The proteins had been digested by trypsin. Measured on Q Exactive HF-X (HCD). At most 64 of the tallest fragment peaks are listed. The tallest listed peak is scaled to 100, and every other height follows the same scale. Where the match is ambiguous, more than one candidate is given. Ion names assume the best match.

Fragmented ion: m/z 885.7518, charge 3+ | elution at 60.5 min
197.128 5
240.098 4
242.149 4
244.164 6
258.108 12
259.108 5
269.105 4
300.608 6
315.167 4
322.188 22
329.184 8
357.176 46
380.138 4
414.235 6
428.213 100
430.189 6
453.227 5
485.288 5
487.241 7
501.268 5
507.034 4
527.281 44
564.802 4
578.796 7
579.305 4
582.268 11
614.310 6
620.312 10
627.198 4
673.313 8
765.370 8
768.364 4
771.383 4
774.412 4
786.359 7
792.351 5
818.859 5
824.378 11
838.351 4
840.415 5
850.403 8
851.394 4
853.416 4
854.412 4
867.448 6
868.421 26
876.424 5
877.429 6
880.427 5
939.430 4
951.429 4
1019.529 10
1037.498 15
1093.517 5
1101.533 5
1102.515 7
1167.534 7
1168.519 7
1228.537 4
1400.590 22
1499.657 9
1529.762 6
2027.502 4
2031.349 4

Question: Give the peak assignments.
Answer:
  620.312 y5
  838.351 y7
  951.429 y8
  1228.537 y10
  1400.590 y12
  1499.657 y13
  818.859 y14 2+
  939.430 y17 2+
  1037.498 y19 2+
  1167.534 y21 2+
  824.378 y22 3+
  322.188 b3
  453.227 b4
  582.268 b5
  1019.529 b10
  578.796 b11 2+
  771.383 b15 2+
  501.268 b10-H2O 2+
  242.149 internal-VAA

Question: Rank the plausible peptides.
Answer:
1. LAHMEPVVAAHVGDNYLCDYQGPR (0.99)